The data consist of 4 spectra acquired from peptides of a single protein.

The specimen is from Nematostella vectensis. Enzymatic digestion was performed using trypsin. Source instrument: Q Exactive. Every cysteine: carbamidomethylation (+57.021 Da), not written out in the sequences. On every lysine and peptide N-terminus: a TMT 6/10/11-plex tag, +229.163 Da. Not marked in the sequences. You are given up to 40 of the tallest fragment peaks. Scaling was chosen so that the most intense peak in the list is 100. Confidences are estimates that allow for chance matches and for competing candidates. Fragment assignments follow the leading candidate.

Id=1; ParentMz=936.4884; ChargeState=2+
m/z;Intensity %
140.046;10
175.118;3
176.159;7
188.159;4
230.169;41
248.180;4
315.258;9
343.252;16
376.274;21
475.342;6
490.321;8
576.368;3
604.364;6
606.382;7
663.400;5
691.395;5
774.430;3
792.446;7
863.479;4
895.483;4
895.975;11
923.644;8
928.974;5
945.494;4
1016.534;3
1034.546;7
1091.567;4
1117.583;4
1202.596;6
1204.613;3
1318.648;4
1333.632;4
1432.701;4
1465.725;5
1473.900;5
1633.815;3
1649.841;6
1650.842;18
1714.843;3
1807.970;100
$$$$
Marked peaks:
m/z 230.17: tag ion
m/z 315.26: a1
m/z 343.25: b1
m/z 376.27: y1
m/z 475.34: y2
m/z 490.32: b2
m/z 576.37: a3
m/z 604.36: b3
m/z 606.38: y3
m/z 663.40: a4
m/z 691.40: b4
m/z 774.43: y5-H2O
m/z 792.45: y5
m/z 863.48: y6
m/z 945.49: b7-CH4SO
m/z 1016.53: y8-H2O
m/z 1034.55: y8
m/z 1117.58: y9-CH4SO
m/z 1202.60: b10-CH4SO
m/z 1204.61: y10-CH4SO
m/z 1333.63: b11-CH4SO
m/z 1432.70: b12-CH4SO
m/z 1465.73: y12-CH4SO
Assignment: LFNSM[+15.9949]GNAGEMVK [near certain, 98%]

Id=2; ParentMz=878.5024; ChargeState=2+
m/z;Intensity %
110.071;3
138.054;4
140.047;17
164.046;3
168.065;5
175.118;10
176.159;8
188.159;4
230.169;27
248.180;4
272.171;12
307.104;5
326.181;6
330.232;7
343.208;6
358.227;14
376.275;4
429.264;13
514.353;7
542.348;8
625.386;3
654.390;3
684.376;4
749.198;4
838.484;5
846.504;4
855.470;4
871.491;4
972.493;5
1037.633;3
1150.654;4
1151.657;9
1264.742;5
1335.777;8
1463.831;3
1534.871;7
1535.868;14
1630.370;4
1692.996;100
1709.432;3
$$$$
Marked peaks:
m/z 175.12: y1
m/z 230.17: tag ion
m/z 326.18: y3-NH3
m/z 330.23: a1
m/z 343.21: y3
m/z 358.23: b1
m/z 429.26: b2
m/z 514.35: a3
m/z 542.35: b3
m/z 625.39: b4-CH4SO
m/z 654.39: y6
m/z 846.50: prec-CH4SO^2+
m/z 855.47: y8
m/z 1150.65: y11-CH4SO
Assignment: QAIM[+15.9949]VLNSPTLPAR [near certain, 99%]

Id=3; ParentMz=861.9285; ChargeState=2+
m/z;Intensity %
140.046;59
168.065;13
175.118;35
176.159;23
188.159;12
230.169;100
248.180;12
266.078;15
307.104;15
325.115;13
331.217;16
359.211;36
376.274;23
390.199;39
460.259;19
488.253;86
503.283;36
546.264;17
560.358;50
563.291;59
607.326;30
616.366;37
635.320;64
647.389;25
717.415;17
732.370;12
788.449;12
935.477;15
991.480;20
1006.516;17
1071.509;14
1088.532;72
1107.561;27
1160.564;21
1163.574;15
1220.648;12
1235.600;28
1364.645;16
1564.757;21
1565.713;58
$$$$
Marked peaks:
m/z 175.12: y1
m/z 230.17: tag ion
m/z 331.22: a1
m/z 359.21: b1
m/z 460.26: a2
m/z 488.25: b2
m/z 546.26: y4-NH3
m/z 563.29: y4
m/z 607.33: a3
m/z 635.32: b3
m/z 732.37: b4
m/z 991.48: y8
m/z 1071.51: y9-NH3
m/z 1088.53: y9
m/z 1160.56: b8
m/z 1235.60: y10
m/z 1364.65: y11
Assignment: EEFPPTTEPYQR [near certain, 99%]

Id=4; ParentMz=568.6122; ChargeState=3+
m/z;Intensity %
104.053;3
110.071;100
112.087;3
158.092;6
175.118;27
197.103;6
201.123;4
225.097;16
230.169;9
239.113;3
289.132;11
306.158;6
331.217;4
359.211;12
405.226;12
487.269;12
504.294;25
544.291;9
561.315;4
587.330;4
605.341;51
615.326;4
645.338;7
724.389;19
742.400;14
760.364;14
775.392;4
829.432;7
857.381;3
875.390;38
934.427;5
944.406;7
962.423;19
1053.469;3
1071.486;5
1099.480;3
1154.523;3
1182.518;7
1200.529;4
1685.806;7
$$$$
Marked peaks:
m/z 104.05: imm M
m/z 110.07: imm H
m/z 112.09: imm R-NH3
m/z 158.09: y1-NH3
m/z 175.12: y1
m/z 197.10: internal-SH-CO
m/z 201.12: internal-TV
m/z 225.10: internal-SH
m/z 230.17: tag ion
m/z 239.11: internal-HT
m/z 289.13: y2-NH3
m/z 306.16: y2
m/z 331.22: a1
m/z 359.21: b1
m/z 405.23: y3
m/z 487.27: b2
m/z 504.29: y4
m/z 544.29: b3
m/z 587.33: y5-H2O
m/z 605.34: y5
m/z 645.34: b4
m/z 724.39: y6-H2O
m/z 742.40: y6
m/z 760.36: b5
m/z 829.43: y7
m/z 857.38: b6-H2O
m/z 875.39: b6
m/z 934.43: a7
m/z 944.41: b7-H2O
m/z 962.42: b7
m/z 1071.49: a8
m/z 1099.48: b8
m/z 1182.52: b9-H2O
m/z 1200.53: b9
Assignment: EQGTDDSHTVVMR [near certain, 99%]

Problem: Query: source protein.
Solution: Talin (NEMVEDRAFT_v1g159935, A7RL15).